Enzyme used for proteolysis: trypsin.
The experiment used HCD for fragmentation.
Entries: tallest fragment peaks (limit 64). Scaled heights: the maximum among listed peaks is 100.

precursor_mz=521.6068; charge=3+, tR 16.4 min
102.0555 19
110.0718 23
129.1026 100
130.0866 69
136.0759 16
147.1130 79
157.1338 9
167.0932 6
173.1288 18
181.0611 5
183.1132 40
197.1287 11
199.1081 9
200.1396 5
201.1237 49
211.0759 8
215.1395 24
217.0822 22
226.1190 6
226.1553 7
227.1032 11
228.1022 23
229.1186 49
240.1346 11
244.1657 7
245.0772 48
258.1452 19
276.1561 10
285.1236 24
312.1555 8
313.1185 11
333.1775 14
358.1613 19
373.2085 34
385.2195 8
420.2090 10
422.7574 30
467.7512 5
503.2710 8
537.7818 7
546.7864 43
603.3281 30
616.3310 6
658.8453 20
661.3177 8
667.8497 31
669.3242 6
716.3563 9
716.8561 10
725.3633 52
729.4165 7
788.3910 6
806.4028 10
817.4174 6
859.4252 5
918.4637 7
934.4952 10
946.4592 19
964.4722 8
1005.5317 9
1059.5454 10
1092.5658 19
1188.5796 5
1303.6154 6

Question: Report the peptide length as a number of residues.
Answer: Length: 14 residues.

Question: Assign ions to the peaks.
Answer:
102.0555	immonium E
129.1026	y_1-H2O+
130.0866	y_1-NH3+
147.1130	y_1+
167.0932	y_3++
200.1396	int. AK
201.1237	a_2+
217.0822	int. DE-CO
229.1186	b_2+
245.0772	int. DE
258.1452	y_2-H2O+
276.1561	y_2+
333.1775	y_3+
358.1613	b_3+
420.2090	y_4+
467.7512	y_8++
503.2710	y_9++
537.7818	y_10-H2O++
546.7864	y_10++
603.3281	y_11++
658.8453	y_12-H2O++
667.8497	y_12++
716.3563	y_13-H2O++
716.8561	y_13-NH3++
725.3633	y_13++
788.3910	y_7-H2O+
806.4028	y_7+
934.4952	y_8+
1005.5317	y_9+
1092.5658	y_10+

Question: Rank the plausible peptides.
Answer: LDELSAKRETSGEK
Probability: 0.99
Other candidates: none found

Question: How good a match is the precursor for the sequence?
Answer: The expected m/z is 521.6055, making the error +2.4 ppm.

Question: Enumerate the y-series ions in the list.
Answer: y1, y2, y3, y4, y7, y8, y9, y10, y11, y12 and y13.

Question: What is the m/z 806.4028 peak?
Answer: The signal at m/z 806.4028 is annotated y_7+: the last 7 residues (RETSGEK), charge 1+.

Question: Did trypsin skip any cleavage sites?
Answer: missed=2; after K7 and R8.